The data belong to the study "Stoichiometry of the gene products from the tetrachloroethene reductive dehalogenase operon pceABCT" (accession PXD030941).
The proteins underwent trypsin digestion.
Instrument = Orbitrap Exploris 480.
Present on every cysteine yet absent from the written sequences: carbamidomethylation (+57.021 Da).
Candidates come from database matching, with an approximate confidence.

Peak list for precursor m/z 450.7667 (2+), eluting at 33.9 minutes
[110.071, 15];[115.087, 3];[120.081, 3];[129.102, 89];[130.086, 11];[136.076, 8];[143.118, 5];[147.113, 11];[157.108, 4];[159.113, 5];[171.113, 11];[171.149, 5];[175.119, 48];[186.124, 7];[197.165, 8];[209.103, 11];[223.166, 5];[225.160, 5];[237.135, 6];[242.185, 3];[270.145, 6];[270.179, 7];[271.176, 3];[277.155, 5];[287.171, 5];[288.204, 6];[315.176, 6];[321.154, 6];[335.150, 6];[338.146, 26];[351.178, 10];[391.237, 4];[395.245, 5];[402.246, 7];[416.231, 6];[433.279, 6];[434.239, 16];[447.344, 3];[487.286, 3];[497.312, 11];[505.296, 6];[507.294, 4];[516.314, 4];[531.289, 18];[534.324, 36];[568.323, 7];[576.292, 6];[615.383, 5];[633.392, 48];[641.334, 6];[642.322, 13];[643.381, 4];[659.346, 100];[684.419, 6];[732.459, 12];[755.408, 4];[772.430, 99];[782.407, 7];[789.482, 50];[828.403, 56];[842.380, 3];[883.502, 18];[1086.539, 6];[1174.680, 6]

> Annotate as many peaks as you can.
y(1)+ +R 175.119 | y(2)+ +L 288.204 | y(3)+ +N 402.246 | y(4)+ +E 531.289 | y(5)+ +Q 659.346 | y(6)+ +L 772.430 | b(2)+ +KL 242.185 | y(1)-H2O+ 157.108 | y(2)-NH3+ 271.176 | y(5)-H2O+ 641.334 | y(5)-NH3+ 642.322 | y(6)-NH3+ 755.408 | b(2)-NH3+ 225.160

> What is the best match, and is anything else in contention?
KLQENLR, probability 0.99

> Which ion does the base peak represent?
The identity of the m/z 659.346 peak is y(5)+: the last 5 residues (QENLR), charge 1+.

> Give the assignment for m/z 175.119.
The peak at m/z 175.119 belongs to y(1)+, i.e. the last residue (R), charge 1+.

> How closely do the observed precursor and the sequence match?
Against the calculated m/z of 450.7667, the error is 0.0 ppm.

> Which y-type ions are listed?
y1, y2, y3, y4, y5 and y6.